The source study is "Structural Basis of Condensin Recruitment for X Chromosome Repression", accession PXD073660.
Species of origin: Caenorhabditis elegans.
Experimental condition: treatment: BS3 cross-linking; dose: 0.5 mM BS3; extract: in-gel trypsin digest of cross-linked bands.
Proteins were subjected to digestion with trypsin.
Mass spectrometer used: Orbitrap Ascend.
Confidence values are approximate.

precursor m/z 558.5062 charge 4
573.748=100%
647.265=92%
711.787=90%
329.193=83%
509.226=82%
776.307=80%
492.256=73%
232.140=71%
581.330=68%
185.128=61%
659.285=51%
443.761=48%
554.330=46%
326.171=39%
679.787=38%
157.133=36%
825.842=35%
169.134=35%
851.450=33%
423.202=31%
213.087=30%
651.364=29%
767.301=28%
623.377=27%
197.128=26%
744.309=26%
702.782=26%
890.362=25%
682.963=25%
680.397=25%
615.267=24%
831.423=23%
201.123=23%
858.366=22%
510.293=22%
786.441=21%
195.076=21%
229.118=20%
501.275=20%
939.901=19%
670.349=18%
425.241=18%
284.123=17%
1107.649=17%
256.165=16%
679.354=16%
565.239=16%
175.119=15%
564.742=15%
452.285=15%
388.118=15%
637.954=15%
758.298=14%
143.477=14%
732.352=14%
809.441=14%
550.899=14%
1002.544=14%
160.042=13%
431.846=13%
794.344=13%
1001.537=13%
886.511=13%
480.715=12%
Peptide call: LAAPVEVEEM[+15.9949]EGDNNRNDGR
Probability: 0.99
Modified residues: oxidation on M10; Formula: C88H143N29O37S; Bonds covered: 14 of 19; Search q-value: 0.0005; Protein's organism: Caenorhabditis elegans; Precursor neutral mass: 2229.996 Da; Residues whose order the peaks leave open: L1-A2, N14-D18
Labelled peaks:
mz,ion
157.133,a2
169.134,int(PV-CO)
175.119,y1
185.128,b2
197.128,int(PV)
201.123,int(VE-CO)
229.118,int(VE)
232.140,y2
256.165,b3
326.171,int(PVE)
423.202,y7^2+
425.241,int(PVEV)
431.846,y11^3+
452.285,b5
480.715,y8^2+
509.226,y9^2+
550.899,y14^3+
564.742,y10-H2O^2+
565.239,y10-NH3^2+
573.748,y10^2+
581.330,b6
615.267,y11-CH4SO^2+
647.265,y11^2+
659.285,y17^3+
679.787,y12-CH4SO^2+
680.397,b7
682.963,y18^3+
702.782,y12-H2O^2+
711.787,y12^2+
744.309,y13-CH4SO^2+
767.301,y13-H2O^2+
776.307,y13^2+
809.441,b8
825.842,y14^2+
858.366,y15-CH4SO^2+
890.362,y15^2+
939.901,y16^2+